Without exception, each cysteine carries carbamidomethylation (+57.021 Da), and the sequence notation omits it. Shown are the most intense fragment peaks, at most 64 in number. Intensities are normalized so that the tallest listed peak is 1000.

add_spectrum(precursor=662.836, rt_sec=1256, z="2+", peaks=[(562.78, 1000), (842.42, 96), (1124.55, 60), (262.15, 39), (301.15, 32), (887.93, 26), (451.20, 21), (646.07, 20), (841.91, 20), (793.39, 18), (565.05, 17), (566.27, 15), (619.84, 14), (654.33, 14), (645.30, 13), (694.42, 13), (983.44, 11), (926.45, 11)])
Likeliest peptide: TVPAYQVNNYR (90%)
Modifications: none
Molecular formula: C59H89N17O18
Intensity explained: 77%
Backbone bonds with an ion: 3 of 10
Neutral mass: 1323.657 Da
Residues the ladder does not order: T1-V2, P3-Y5, Q6-V7, N8-R11
Ions assigned: 566.27 = y4 | 793.39 = y6 | 1124.55 = y9 | 562.78 = y9++ | 654.33 = precursor-NH3++

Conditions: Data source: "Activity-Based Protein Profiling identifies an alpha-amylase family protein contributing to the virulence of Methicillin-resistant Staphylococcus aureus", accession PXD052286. In terms of species, the sample is from Staphylococcus aureus. Recorded for this sample: strain: USA300 JE2; material: cells; medium: tryptic soy agar with 100 mM MgCl2; time: 24 h growth; extract: streptavidin enrichment of probe-labelled proteins. For digestion, trypsin was used. The instrument was LTQ Orbitrap, and the fragmentation method was CID.